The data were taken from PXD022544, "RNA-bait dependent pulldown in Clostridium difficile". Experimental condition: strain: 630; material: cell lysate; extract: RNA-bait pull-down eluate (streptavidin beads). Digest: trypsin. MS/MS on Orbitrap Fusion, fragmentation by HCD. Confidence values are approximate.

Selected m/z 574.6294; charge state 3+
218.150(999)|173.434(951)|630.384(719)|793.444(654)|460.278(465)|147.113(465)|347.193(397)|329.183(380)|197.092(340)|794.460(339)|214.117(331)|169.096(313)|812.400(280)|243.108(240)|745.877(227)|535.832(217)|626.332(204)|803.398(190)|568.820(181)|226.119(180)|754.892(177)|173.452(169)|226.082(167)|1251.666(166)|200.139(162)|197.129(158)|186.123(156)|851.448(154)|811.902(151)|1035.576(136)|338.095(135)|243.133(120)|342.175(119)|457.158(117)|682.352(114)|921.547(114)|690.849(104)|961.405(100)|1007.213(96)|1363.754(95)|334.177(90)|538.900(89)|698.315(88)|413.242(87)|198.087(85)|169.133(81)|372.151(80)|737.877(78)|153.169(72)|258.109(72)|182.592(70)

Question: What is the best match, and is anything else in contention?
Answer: VNQEDTNKYGIIEAK
Confidence in the match: secure, 99%

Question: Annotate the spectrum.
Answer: {"147.113": "y1", "218.150": "y2", "347.193": "y3", "460.278": "y4", "630.384": "y6", "793.444": "y7", "921.547": "y8", "1035.576": "y9", "568.820": "y10^2", "1251.666": "y11", "626.332": "y11^2", "690.849": "y12^2", "754.892": "y13^2", "811.902": "y14^2", "214.117": "b2", "342.175": "b3", "200.139": "y2-H2O", "329.183": "y3-H2O", "682.352": "y12-NH3^2", "745.877": "y13-H2O^2", "803.398": "y14-NH3^2", "197.092": "b2-NH3", "186.123": "a2", "243.108": "int(NQ)", "243.133": "int(IE)", "258.109": "int(QE)", "334.177": "int(YGI)", "372.151": "int(NQE)", "413.242": "int(GIIE)", "812.400": "y14^2 13C"}

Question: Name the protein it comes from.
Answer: UTP--glucose-1-phosphate uridylyltransferase (gtaB1, Q180Y5), residues 163 to 177.